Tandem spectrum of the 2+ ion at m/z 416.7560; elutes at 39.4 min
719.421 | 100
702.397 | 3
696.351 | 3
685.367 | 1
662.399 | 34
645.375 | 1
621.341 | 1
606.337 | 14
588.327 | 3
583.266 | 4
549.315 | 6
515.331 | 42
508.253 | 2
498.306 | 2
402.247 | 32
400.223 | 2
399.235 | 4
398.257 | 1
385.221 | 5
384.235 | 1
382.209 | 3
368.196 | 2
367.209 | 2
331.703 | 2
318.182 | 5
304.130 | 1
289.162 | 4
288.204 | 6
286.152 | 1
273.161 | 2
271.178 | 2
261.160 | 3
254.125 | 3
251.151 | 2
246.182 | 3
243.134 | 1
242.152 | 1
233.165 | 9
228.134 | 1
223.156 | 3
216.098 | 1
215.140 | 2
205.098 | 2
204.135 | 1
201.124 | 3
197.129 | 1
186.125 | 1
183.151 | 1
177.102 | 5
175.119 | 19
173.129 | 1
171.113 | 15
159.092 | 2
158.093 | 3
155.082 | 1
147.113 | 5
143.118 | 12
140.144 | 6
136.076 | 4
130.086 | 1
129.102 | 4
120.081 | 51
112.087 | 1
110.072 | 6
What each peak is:
mz,ion
288.204,y2 +RL
402.247,y3 +N
515.331,y4 +L
662.399,y5 +F
331.703,y5 2+
719.421,y6 +G
171.113,b2 +LG
318.182,b3 +F
271.178,y2-NH3
384.235,y3-H2O
385.221,y3-NH3
498.306,y4-NH3
645.375,y5-NH3
702.397,y6-NH3
143.118,a2
177.102,int. GF-CO
205.098,int. GF
228.134,int. LN
233.165,int. FL-CO
261.160,int. FL
112.087,immonium R-NH3
120.081,immonium F
Plausible peptides:
1) LGFLNRL 98%
PTMs: none
Molecular formula: C39H65N11O9
Theoretical neutral mass: 831.4967 Da
Mass error: +0.9 ppm
Intensity explained: 71%
Bond coverage: 5 of 6
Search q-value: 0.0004
Protein match: Unconventional myosin-Vc (MYO5C, Q9NQX4)
Position in protein: 1736-1742

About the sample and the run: Taxonomy: Homo sapiens. Conditions of this sample: strain: HEK-293T; material: cells; genotype: Flag-CDK4 overexpression; treatment: anti-Flag immunoprecipitation; time: 48 h after transfection; extract: Flag M2-agarose pull-down, SDS-PAGE. Protein cleavage by trypsin. Fragmentation by HCD; spectra measured on Orbitrap Fusion Lumos.